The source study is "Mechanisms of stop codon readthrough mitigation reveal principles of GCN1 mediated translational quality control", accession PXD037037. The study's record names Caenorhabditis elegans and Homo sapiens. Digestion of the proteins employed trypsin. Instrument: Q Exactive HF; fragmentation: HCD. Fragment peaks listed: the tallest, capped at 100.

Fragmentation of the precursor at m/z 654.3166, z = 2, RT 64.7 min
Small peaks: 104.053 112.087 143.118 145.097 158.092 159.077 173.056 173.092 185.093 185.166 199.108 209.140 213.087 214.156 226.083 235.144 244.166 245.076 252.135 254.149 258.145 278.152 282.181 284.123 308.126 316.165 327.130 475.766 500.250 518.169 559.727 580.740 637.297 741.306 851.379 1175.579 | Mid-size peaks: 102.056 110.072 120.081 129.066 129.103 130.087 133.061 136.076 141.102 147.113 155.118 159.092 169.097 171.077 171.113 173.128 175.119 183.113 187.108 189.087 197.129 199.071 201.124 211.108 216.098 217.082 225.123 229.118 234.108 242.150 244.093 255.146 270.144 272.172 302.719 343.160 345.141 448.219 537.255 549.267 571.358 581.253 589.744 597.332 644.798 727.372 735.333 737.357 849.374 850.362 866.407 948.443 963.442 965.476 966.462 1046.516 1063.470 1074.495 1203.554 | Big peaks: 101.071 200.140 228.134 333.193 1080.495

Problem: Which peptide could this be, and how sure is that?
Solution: NLDVERPSYTN, 99%

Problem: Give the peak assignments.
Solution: a2+ (200.14), y9+ (1080.50), b2+ (228.13), y1+ (133.06), imm(Y) (136.08), y2-NH3+ (217.08), y2+ (234.11), y9-NH3+ (1063.47), y7+ (866.41), y8+ (965.48), b3+ (343.16), b2-NH3+ (211.11), y2-H2O+ (216.10), y8-NH3+ (948.44), imm(E) (102.06), y5+ (581.25), y6+ (737.36), b6+ (727.37), y7-NH3+ (849.37), imm(R-NH3) (112.09), internal DVER (500.25), b10+ (1175.58)

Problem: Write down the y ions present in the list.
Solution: y1, y2, y5, y6, y7, y8 and y9.

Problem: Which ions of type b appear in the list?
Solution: b2, b3, b6 and b10.